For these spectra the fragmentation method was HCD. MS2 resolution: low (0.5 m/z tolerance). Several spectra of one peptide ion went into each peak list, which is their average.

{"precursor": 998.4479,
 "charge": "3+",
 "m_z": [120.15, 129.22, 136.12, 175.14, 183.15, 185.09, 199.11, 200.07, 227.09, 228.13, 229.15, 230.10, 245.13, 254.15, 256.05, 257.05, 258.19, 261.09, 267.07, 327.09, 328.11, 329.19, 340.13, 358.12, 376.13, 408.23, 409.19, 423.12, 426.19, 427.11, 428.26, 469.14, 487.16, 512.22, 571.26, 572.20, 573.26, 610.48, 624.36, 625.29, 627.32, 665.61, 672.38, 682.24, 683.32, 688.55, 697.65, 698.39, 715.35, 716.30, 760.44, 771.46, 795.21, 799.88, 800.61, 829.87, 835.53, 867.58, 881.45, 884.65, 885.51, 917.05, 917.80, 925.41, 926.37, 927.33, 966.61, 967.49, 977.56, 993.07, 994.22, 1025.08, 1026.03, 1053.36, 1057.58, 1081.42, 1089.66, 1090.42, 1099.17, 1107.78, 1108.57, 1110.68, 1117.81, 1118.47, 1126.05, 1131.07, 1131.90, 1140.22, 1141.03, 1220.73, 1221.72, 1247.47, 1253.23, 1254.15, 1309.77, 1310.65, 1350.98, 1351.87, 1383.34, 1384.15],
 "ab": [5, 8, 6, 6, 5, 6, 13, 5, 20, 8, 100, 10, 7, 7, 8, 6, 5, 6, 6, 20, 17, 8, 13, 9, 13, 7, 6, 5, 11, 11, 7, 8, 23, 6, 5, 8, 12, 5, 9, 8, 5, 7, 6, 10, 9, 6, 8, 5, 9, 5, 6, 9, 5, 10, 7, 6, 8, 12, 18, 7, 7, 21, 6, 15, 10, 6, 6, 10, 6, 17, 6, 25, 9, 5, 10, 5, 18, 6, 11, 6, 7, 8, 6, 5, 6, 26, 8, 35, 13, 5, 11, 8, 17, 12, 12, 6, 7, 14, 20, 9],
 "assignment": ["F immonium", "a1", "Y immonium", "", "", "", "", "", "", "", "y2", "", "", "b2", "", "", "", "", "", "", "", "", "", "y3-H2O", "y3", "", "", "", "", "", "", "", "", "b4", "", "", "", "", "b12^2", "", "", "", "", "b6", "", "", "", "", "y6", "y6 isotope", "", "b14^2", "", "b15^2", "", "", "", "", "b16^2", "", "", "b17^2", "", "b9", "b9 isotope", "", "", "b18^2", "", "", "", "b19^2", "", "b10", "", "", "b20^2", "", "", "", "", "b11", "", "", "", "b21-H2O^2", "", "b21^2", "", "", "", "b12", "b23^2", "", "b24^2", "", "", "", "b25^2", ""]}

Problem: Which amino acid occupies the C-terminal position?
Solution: The residue is leucine or isoleucine (L/I).

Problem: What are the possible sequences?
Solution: RPEEIGAGDQGHM(ox)FGYATDETPELM(ox)PL
Conf.: 0.99
Lower-ranked matches: none close